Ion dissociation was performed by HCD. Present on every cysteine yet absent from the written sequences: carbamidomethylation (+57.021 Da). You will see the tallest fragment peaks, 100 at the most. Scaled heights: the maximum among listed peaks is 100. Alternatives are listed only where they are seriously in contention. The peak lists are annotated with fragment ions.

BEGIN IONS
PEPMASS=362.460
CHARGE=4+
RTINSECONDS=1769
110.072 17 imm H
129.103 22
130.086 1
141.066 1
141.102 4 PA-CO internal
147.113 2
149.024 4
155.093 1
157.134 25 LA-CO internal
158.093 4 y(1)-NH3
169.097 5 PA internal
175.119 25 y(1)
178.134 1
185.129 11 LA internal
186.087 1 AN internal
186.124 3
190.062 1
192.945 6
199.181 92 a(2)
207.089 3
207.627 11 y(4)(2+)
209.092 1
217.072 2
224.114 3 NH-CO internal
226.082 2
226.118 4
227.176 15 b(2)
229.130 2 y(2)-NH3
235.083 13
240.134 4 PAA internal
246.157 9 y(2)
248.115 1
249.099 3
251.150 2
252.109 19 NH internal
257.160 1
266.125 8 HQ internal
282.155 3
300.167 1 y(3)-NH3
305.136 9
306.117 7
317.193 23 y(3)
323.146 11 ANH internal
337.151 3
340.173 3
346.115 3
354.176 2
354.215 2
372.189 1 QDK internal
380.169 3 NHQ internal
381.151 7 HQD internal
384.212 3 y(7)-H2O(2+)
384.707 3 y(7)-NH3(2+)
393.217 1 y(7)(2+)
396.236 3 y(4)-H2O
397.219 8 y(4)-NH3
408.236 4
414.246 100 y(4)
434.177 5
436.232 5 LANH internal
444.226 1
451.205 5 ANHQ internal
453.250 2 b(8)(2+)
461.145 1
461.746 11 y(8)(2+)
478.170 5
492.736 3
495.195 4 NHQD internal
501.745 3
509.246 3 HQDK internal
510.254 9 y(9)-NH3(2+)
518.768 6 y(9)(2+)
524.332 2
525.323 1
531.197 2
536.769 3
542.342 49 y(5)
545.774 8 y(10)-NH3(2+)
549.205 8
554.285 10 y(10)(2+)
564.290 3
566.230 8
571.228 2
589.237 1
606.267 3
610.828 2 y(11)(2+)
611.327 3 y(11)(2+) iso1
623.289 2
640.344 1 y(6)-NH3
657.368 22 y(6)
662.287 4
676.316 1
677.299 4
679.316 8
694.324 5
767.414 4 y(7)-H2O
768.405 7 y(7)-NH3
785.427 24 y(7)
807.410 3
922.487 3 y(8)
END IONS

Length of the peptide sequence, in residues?
13 amino acid residues.

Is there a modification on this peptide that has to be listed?
No, none to report.

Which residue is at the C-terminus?
R, arginine.

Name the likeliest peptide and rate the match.
1. LILANHQDKPAAR | 0.99

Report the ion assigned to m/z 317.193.
At m/z 317.193 the ion is y(3), which denotes the last 3 residues (AAR), charge 1+.

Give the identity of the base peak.
The m/z 414.246 peak is y(4), meaning the last 4 residues (PAAR), charge 1+.

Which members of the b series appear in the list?
b2 and b8.

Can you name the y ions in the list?
y1, y2, y3, y4, y5, y6, y7, y8, y9, y10 and y11.